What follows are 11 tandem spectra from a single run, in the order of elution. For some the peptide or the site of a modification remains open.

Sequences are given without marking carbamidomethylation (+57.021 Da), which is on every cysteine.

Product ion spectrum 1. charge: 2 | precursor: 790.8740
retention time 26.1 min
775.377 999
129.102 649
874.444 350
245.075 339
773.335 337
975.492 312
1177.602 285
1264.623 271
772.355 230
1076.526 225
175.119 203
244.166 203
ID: EDASTTTVATTEEPK selected as M+1 [99%]
Mods: none; Backbone bonds with an ion: 8 of 14; Source protein: Peroxin-19 (100122352, A0A7M7GCY9); Location: 39-53
Assigned peaks: 244.17 is y(2), 775.38 is y(7), 874.44 is y(8), 975.49 is y(9), 1076.53 is y(10), 1177.60 is y(11), 1264.62 is y(12), 245.08 is b(2), 129.10 is y(1)-H2O

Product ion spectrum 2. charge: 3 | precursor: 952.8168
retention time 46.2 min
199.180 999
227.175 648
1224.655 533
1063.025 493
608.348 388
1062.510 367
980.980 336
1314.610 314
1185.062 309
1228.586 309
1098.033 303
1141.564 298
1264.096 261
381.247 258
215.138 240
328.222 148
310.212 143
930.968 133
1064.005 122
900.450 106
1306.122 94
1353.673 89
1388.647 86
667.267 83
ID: LLTASSSAYTYNTEQPVKEYPHAVGK selected as M+2 [90%]
Mods: none; Backbone bonds with an ion: 11 of 25; Source protein: Dolichyl-diphosphooligosaccharide--protein glycosyltransferase 48 kDa subunit (100115033, A0A7M7G9I4); Location: 191-216
Assigned peaks: 608.35 is y(6), 900.45 is y(8), 1224.66 is y(11), 980.98 is y(17)^2+, 1062.51 is y(18)^2+, 1098.03 is y(19)^2+, 1141.56 is y(20)^2+, 1185.06 is y(21)^2+, 1228.59 is y(22)^2+, 1264.10 is y(23)^2+, 1314.61 is y(24)^2+, 227.18 is b(2), 328.22 is b(3), 1306.12 is y(24)-NH3^2+, 310.21 is b(3)-H2O, 381.25 is b(4)-H2O, 199.18 is a(2), 215.14 is int. LT

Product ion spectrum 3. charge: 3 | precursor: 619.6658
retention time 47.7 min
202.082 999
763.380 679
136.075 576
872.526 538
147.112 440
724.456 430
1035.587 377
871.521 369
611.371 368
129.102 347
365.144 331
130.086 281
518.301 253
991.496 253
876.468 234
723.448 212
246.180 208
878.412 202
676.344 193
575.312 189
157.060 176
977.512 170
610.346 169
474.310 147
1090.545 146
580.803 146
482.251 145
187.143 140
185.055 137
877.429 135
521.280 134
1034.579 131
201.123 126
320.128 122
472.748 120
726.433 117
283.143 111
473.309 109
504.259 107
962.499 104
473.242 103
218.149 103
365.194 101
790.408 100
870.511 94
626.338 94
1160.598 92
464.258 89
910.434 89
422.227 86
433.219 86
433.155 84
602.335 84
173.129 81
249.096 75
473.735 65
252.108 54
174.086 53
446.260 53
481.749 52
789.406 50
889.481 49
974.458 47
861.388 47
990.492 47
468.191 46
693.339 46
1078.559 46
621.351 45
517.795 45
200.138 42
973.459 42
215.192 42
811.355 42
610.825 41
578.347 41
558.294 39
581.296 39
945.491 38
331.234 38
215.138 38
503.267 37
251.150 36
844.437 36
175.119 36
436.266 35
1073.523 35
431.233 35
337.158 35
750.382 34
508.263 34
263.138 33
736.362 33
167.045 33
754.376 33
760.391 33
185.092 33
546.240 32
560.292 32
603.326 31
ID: QHALAVGTTTLSTEDIAK selected as M+1 [99%]
Mods: none; Backbone bonds with an ion: 11 of 17; Source protein: PUA domain-containing protein (100117852, A0A7M7G8K6); Location: 141-158
Assigned peaks: 147.11 is y(1), 218.15 is y(2), 331.23 is y(3), 446.26 is y(4), 676.34 is y(6), 763.38 is y(7), 876.47 is y(8), 977.51 is y(9), 1078.56 is y(10), 337.16 is b(3), 521.28 is b(5), 129.10 is y(1)-H2O, 130.09 is y(1)-NH3, 200.14 is y(2)-H2O, 201.12 is y(2)-NH3, 581.30 is y(11)-H2O^2+, 249.10 is b(2)-NH3, 433.22 is b(4)-NH3, 503.27 is b(5)-H2O, 504.26 is b(5)-NH3, 602.34 is b(6)-H2O, 603.33 is b(6)-NH3, 431.23 is b(9)-H2O^2+, 962.50 is b(10)-H2O, 481.75 is b(10)-H2O^2+, 482.25 is b(10)-NH3^2+, 754.38 is b(15)-H2O^2+, 433.16 is int. STED

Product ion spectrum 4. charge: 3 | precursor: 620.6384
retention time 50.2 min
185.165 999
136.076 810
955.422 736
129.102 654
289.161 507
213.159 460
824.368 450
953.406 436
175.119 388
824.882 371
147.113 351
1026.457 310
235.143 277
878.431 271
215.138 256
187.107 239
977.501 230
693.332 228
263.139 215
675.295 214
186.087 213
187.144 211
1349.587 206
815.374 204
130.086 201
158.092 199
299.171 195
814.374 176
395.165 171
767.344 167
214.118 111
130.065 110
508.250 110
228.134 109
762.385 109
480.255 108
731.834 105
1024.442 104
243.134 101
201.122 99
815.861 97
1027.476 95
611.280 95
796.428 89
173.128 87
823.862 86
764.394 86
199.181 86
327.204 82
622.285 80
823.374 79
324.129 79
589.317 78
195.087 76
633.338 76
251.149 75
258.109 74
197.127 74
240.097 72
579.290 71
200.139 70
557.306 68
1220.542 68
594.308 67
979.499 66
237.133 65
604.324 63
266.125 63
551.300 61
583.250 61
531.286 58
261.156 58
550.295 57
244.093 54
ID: VLNAIEGHAP(ox)FQYDNR [50%]
Assigned peaks: 175.12 is y(1), 289.16 is y(2), 955.42 is y(7), 1026.46 is y(8), 1220.54 is y(10), 1349.59 is y(11), 675.30 is y(11)^2+, 731.83 is y(12)^2+, 767.34 is y(13)^2+, 824.37 is y(14)^2+, 213.16 is b(2), 327.20 is b(3), 158.09 is y(1)-NH3, 815.37 is y(14)-H2O^2+, 815.86 is y(14)-NH3^2+, 185.17 is a(2), 186.09 is int. NA, 195.09 is int. GH, 200.14 is int. LN-CO, 215.14 is int. IE-CO, 228.13 is int. LN, 243.13 is int. IE, 266.13 is int. GHA, 299.17 is int. LNA, 324.13 is int. EGH, 395.17 is int. EGHA, 136.08 is immonium Y

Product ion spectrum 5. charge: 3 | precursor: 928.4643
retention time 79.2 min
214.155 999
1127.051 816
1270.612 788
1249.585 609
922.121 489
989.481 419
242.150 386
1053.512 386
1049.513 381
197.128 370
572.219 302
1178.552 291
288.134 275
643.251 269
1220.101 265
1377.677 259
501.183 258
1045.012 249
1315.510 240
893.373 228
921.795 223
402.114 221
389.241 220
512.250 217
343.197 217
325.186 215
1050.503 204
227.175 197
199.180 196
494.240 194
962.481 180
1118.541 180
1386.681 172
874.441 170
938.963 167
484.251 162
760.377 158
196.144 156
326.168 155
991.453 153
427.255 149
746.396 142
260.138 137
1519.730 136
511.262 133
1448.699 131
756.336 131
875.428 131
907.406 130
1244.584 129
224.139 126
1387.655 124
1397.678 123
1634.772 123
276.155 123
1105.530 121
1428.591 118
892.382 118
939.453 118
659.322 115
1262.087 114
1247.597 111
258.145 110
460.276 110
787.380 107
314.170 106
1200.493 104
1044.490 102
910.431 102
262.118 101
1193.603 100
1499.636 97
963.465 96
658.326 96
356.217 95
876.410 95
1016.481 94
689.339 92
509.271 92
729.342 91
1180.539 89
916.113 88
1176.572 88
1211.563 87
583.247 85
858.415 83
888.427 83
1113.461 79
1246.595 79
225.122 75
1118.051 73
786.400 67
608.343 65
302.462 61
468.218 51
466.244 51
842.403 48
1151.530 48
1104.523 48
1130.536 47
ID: QITWFQTELDAAKAESSETNAALEK selected as M+2 [99%]
Mods: none; Backbone bonds with an ion: 19 of 24
Assigned peaks: 276.16 is y(2), 389.24 is y(3), 460.28 is y(4), 746.40 is y(7), 962.48 is y(9), 1049.51 is y(10), 1178.55 is y(11), 1249.59 is y(12), 1377.68 is y(13), 689.34 is y(13)^2+, 1448.70 is y(14), 1519.73 is y(15), 760.38 is y(15)^2+, 1634.77 is y(16), 874.44 is y(17)^2+, 938.96 is y(18)^2+, 989.48 is y(19)^2+, 1053.51 is y(20)^2+, 1127.05 is y(21)^2+, 1220.10 is y(22)^2+, 1270.61 is y(23)^2+, 242.15 is b(2), 343.20 is b(3), 910.43 is b(16)^2+, 258.15 is y(2)-H2O, 858.42 is y(8)-NH3, 1044.49 is y(20)-H2O^2+, 1045.01 is y(20)-NH3^2+, 1118.05 is y(21)-H2O^2+, 1118.54 is y(21)-NH3^2+, 1211.56 is y(22)-NH3^2+, 1262.09 is y(23)-NH3^2+, 224.14 is b(2)-H2O, 225.12 is b(2)-NH3, 325.19 is b(3)-H2O, 326.17 is b(3)-NH3, 511.26 is b(4)-H2O, 512.25 is b(4)-NH3, 658.33 is b(5)-H2O, 659.32 is b(5)-NH3, 786.40 is b(6)-H2O, 787.38 is b(6)-NH3, 888.43 is b(7)-NH3, 1016.48 is b(8)-H2O, 1130.54 is b(9)-NH3, 1244.58 is b(10)-H2O, 1386.68 is b(12)-H2O, 1387.66 is b(12)-NH3, 214.16 is a(2), 921.80 is p-H2O^3+, 922.12 is p-NH3^3+, 260.14 is int. TW-CO, 288.13 is int. TW, 314.17 is int. ALE

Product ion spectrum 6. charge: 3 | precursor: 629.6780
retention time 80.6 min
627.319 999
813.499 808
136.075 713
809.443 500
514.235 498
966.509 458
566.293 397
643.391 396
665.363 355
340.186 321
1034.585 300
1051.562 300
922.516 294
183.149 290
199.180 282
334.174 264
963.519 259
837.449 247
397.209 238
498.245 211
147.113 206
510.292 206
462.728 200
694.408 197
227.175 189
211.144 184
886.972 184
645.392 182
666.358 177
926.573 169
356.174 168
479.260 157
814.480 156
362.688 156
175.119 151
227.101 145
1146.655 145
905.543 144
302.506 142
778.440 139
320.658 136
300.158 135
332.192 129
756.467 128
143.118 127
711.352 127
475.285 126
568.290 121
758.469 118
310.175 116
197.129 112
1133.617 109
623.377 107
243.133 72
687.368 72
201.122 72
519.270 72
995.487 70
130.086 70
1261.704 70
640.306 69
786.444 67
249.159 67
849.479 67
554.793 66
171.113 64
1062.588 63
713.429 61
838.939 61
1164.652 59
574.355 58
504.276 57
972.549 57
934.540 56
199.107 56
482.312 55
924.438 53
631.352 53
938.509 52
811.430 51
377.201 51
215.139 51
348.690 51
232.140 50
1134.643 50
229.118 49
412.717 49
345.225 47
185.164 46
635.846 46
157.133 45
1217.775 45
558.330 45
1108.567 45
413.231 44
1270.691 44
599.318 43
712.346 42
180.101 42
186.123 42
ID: IPELYHAVNALVSFGQK selected as M+1 [99%]
Mods: none; Backbone bonds with an ion: 14 of 16; Source protein: Dolichyl-diphosphooligosaccharide--protein glycosyltransferase subunit 2 (A0A7M7G6W1); Location: 131-147
Assigned peaks: 147.11 is y(1), 332.19 is y(3), 479.26 is y(4), 566.29 is y(5), 665.36 is y(6), 778.44 is y(7), 849.48 is y(8), 963.52 is y(9), 1062.59 is y(10), 1133.62 is y(11), 1270.69 is y(12), 635.85 is y(12)^2+, 886.97 is y(16)^2+, 211.14 is b(2), 340.19 is b(3), 377.20 is b(6)^2+, 412.72 is b(7)^2+, 519.27 is b(9)^2+, 1108.57 is b(10), 554.79 is b(10)^2+, 130.09 is y(1)-NH3, 183.15 is a(2), 334.17 is int. VSF, 640.31 is int. PELYH, 136.08 is immonium Y

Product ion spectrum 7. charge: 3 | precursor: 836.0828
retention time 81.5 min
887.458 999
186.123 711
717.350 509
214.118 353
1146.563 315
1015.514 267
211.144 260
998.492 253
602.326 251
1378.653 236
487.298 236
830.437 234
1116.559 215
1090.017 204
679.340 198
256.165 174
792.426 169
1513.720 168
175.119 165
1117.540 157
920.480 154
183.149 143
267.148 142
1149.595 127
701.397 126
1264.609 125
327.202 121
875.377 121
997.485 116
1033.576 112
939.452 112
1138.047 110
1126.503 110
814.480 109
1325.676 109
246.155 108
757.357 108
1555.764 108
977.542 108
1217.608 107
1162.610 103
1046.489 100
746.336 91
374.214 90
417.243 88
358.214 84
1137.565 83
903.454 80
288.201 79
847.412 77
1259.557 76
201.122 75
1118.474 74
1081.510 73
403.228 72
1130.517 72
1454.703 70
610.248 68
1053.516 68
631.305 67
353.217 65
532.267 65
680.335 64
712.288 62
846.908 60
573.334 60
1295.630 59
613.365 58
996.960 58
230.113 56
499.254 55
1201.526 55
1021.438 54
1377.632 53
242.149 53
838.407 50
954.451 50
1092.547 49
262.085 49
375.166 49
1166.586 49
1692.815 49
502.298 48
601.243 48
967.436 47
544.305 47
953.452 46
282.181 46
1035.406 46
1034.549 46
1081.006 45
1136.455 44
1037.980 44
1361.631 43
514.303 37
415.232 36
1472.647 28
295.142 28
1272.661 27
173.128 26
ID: NVLSVDGQHTEYEIQLFDELR selected as M+1 [99%]
Mods: none; Backbone bonds with an ion: 18 of 20
Assigned peaks: 175.12 is y(1), 288.20 is y(2), 417.24 is y(3), 532.27 is y(4), 679.34 is y(5), 792.43 is y(6), 920.48 is y(7), 1033.58 is y(8), 1162.61 is y(9), 1325.68 is y(10), 1454.70 is y(11), 1555.76 is y(12), 1692.82 is y(13), 846.91 is y(13)^2+, 939.45 is y(15)^2+, 996.96 is y(16)^2+, 1046.49 is y(17)^2+, 1090.02 is y(18)^2+, 1146.56 is y(19)^2+, 214.12 is b(2), 327.20 is b(3), 1472.65 is b(13), 903.45 is y(7)-NH3, 838.41 is y(13)-NH3^2+, 1037.98 is y(17)-NH3^2+, 1081.01 is y(18)-H2O^2+, 1081.51 is y(18)-NH3^2+, 1137.57 is y(19)-H2O^2+, 1138.05 is y(19)-NH3^2+, 186.12 is a(2), 502.30 is int. IQLF, 847.41 is y(13)^2+ isotope

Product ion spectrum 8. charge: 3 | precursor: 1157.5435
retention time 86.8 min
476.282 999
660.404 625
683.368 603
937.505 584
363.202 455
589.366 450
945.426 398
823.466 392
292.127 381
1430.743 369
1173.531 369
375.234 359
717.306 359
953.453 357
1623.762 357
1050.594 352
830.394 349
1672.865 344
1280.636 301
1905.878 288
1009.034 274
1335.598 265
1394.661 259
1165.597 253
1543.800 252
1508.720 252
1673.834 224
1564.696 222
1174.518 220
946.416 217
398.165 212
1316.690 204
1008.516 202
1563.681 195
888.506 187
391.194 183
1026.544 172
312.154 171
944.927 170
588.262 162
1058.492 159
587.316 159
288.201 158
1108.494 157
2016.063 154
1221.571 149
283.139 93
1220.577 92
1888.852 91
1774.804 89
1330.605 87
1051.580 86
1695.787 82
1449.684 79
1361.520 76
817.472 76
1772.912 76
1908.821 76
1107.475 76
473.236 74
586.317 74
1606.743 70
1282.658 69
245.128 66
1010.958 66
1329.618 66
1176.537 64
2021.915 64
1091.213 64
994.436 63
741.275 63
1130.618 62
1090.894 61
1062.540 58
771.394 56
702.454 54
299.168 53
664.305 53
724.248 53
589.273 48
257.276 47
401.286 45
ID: YAGVPVDFEEIDIDPNADNNDDLNYAITSIR selected as M+2 [99%]
Mods: none; Backbone bonds with an ion: 22 of 30; Source protein: Isopropylmalate dehydrogenase-like domain-containing protein (100115918, A0A7M7G1W7); Location: 78-108
Assigned peaks: 288.20 is y(2), 375.23 is y(3), 476.28 is y(4), 589.37 is y(5), 660.40 is y(6), 823.47 is y(7), 937.51 is y(8), 1050.59 is y(9), 1165.60 is y(10), 1280.64 is y(11), 1394.66 is y(12), 1508.72 is y(13), 1623.76 is y(14), 1905.88 is y(17), 953.45 is y(17)^2+, 1010.96 is y(18)^2+, 292.13 is b(3), 391.19 is b(4), 587.32 is b(6), 1107.48 is b(10), 1220.58 is b(11), 1335.60 is b(12), 1774.80 is b(16), 1606.74 is y(14)-NH3, 1888.85 is y(17)-NH3, 944.93 is y(17)-NH3^2+, 1058.49 is y(19)-H2O^2+, 363.20 is a(4), 283.14 is int. PNA, 312.15 is int. PVD, 398.17 is int. DPNA, 588.26 is int. PVDFE, 717.31 is int. PVDFEE, 945.43 is y(17)-NH3^2+ isotope, 1221.57 is b(11) isotope

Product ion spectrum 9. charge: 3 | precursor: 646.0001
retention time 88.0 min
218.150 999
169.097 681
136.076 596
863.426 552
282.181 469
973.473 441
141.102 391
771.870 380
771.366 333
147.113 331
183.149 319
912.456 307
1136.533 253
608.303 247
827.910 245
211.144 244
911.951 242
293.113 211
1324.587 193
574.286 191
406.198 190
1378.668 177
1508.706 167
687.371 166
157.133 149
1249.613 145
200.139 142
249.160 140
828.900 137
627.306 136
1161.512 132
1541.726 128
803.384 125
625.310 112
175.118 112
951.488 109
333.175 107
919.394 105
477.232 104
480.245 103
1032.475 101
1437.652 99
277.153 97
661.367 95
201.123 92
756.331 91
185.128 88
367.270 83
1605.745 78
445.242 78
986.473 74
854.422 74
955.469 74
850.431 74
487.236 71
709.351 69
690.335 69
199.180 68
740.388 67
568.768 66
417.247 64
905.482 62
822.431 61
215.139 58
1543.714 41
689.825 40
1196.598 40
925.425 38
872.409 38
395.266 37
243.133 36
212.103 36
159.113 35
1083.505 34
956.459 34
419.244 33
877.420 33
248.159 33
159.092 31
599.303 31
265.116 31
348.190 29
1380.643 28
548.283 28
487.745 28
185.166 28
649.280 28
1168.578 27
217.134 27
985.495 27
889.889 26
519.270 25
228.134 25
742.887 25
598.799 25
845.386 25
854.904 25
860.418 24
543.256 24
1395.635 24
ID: no peptide assigned

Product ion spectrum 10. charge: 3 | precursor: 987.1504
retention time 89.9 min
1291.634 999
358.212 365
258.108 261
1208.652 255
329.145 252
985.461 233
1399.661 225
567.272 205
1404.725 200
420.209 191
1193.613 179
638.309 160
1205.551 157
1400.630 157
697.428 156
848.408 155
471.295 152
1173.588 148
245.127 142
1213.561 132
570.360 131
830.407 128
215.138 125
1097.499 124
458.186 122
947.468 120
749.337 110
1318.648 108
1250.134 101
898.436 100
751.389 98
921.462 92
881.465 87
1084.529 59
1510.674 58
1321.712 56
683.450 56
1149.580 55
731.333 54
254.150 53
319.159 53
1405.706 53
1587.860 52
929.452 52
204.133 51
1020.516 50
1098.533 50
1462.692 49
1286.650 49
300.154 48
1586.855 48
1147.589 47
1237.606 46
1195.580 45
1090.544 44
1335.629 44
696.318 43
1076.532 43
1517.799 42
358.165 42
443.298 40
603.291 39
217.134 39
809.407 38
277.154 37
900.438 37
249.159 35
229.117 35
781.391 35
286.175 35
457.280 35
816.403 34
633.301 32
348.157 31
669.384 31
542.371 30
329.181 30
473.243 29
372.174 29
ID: FGSAGETVVVEELLQGEEVSM(ox)LAFTDGK selected as M+1 [98%]
Mods: oxidation on M21; Backbone bonds with an ion: 17 of 27; Source protein: Trifunctional purine biosynthetic protein adenosine-3 (A0A7M7G3M4); Location: 182-209
Assigned peaks: 204.13 is y(2), 319.16 is y(3), 420.21 is y(4), 567.27 is y(5), 638.31 is y(6), 751.39 is y(7), 898.44 is y(8), 985.46 is y(9), 1084.53 is y(10), 1213.56 is y(11), 1399.66 is y(13), 749.34 is b(8), 848.41 is b(9), 947.47 is b(10), 1076.53 is b(11), 1205.55 is b(12), 1318.65 is b(13), 921.46 is y(9)-CH4SO, 1195.58 is y(11)-H2O, 1335.63 is y(13)-CH4SO, 1510.67 is y(14)-NH3, 731.33 is b(8)-H2O, 830.41 is b(9)-H2O, 929.45 is b(10)-H2O, 258.11 is int. AGE, 348.16 is int. SM(ox)L, 372.17 is int. EEL

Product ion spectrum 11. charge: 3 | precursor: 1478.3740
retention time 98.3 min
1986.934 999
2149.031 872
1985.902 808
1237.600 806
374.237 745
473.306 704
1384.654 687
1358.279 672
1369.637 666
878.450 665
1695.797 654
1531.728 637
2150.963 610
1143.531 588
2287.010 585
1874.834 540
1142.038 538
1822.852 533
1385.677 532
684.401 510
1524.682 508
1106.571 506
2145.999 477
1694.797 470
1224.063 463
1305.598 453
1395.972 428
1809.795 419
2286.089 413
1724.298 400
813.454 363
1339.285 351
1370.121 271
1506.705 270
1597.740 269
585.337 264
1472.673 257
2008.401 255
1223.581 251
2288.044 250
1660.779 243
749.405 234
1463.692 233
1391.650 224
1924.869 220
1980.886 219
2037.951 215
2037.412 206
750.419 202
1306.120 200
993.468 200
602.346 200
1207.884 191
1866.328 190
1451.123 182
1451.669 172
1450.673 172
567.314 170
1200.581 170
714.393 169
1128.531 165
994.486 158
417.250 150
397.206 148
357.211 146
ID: VFLGPAVEGDKYDDYSYLLHYYQYFFMLDEFEVNLK selected as M+2 [95%]
Mods: none; Backbone bonds with an ion: 20 of 35
Assigned peaks: 374.24 is y(3), 473.31 is y(4), 602.35 is y(5), 749.41 is y(6), 878.45 is y(7), 1106.57 is y(9), 1237.60 is y(10), 1384.65 is y(11), 1531.73 is y(12), 1694.80 is y(13), 1822.85 is y(14), 1985.90 is y(15), 993.47 is y(15)^2+, 2149.03 is y(16), 2286.09 is y(17), 1143.53 is y(17)^2+, 1809.80 is y(28)^2+, 417.25 is b(4), 585.34 is b(6), 684.40 is b(7), 813.45 is b(8), 1391.65 is b(13), 1506.71 is b(14), 2146.00 is b(19), 1142.04 is b(20)^2+, 1223.58 is b(21)^2+, 1450.67 is b(24)^2+, 1597.74 is b(26)^2+, 357.21 is y(3)-NH3, 567.31 is b(6)-H2O, 397.21 is int. PAVE, 1695.80 is y(13) isotope

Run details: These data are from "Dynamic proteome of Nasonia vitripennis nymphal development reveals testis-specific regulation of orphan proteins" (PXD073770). The sample was prepared from Nasonia vitripennis. The proteins underwent trypsin digestion. What were the spectra measured on? Q Exactive HF.